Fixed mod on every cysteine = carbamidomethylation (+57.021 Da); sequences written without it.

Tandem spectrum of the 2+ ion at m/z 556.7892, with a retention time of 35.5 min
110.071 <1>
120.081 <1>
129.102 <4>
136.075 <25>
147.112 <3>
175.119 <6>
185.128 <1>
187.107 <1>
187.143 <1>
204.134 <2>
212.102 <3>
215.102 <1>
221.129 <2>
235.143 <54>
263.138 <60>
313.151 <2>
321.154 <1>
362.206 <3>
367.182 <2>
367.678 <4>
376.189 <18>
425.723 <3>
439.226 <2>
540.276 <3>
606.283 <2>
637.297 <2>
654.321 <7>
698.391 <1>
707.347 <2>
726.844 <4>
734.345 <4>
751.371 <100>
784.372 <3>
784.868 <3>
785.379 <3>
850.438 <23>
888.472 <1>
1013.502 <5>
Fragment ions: 175.119 (y1); 439.226 (y3); 540.276 (y4); 654.321 (y5); 751.371 (y6); 376.189 (y6^2+); 850.438 (y7); 425.723 (y7^2+); 1013.502 (y8); 263.138 (b2); 362.206 (b3); 321.154 (y2-NH3); 637.297 (y5-NH3); 734.345 (y6-NH3); 367.182 (y6-H2O^2+); 367.678 (y6-NH3^2+); 235.143 (a2); 212.102 (internal PN); 313.151 (internal PNT); 136.075 (Y immonium)
Best hit: VYVPNTTYR (99%)
Mods: none; Chemical formula: C51H77N13O15; Calculated monoisotopic mass: 1111.5662 Da; Precursor mass error: -2.1 ppm; Bonds covered: 7 of 8; From protein: Dedicator of cytokinesis protein 7 (DOCK7, Q96N67); Organism: Homo sapiens; Precursor neutral mass: 1111.564 Da; Order taken from the database: T7-Y8

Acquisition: The sample was sourced from Homo sapiens. MS2 fragmentation method: HCD.